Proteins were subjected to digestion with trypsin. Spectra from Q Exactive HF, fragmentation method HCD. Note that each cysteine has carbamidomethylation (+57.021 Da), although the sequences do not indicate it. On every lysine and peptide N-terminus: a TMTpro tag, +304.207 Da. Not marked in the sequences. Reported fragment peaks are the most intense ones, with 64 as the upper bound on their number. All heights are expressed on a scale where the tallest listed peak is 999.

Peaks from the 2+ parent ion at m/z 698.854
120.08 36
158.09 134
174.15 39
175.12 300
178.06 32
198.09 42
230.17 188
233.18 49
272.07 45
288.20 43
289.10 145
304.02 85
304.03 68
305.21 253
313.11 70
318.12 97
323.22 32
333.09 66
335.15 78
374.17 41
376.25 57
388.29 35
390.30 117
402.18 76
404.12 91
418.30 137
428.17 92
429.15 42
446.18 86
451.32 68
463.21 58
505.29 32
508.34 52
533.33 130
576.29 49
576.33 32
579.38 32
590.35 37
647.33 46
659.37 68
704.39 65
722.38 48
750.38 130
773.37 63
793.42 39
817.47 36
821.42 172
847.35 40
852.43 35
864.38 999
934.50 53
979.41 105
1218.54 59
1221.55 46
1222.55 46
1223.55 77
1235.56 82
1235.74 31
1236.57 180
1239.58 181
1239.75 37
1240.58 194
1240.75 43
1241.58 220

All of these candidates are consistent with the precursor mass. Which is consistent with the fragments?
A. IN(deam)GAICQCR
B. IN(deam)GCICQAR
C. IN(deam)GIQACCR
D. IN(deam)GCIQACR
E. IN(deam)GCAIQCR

E - IN(deam)GCAIQCR. Counting the matched b and y ions gives 9 for A, 8 for B, 7 for C, 9 for D and 13 for E.

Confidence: very high
Annotation:
158.09	y1-NH3
175.12	y1
289.10	internal QC
305.21	cleaved tag
318.12	y2-NH3
333.09	internal N(deam)GC
335.15	y2
390.30	a1
402.18	internal IQC
404.12	internal N(deam)GCA
418.30	b1
446.18	y3-NH3
463.21	y3
533.33	b2
576.29	y4
590.35	b3
647.33	y5
722.38	a4
750.38	b4
793.42	a5
821.42	b5
847.35	y7-NH3
864.38	y7
934.50	b6
979.41	y8